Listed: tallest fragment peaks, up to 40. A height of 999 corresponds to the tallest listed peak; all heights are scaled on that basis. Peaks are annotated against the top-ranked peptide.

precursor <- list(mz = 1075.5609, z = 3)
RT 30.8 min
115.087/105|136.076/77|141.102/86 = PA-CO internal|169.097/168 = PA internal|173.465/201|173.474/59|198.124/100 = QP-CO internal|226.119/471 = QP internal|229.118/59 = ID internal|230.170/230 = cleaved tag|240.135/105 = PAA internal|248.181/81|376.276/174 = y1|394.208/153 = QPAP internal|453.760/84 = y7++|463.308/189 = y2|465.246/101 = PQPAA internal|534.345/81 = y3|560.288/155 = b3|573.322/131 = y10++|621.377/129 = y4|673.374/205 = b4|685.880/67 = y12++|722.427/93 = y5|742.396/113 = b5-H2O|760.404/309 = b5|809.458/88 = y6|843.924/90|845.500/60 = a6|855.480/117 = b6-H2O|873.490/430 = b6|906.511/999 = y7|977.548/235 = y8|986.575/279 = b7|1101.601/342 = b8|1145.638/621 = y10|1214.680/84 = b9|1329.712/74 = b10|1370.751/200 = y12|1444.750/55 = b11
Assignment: [TMT6plex]-SNELSLIDLDDNQPAPQPAAPSTSASK[TMT6plex]
Confidence: confident, 99%
Other possibilities: -
Modified residues: a TMT 6/10/11-plex tag on the N-terminus and a TMT 6/10/11-plex tag on K27
Molecular formula: C132[13C]8H228N34[15N]2O50
Error: -0.2 ppm
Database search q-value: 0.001
Protein: Putative ADP-ribosylation factor-binding protein (CTHT_0017470, G0S2J7)
Position in protein: 342-368
Species: Chaetomium thermophilum
Precursor neutral mass: 3223.661 Da

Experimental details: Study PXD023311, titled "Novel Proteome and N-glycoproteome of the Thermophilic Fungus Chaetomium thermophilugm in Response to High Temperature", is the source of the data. This sample is of Thermochaetoides thermophila origin. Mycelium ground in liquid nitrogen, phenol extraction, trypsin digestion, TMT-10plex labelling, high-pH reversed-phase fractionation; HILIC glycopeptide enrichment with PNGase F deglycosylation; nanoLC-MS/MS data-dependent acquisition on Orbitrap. Proteins were digested with trypsin. Fragmentation was carried out by HCD, with Q Exactive Plus as the instrument.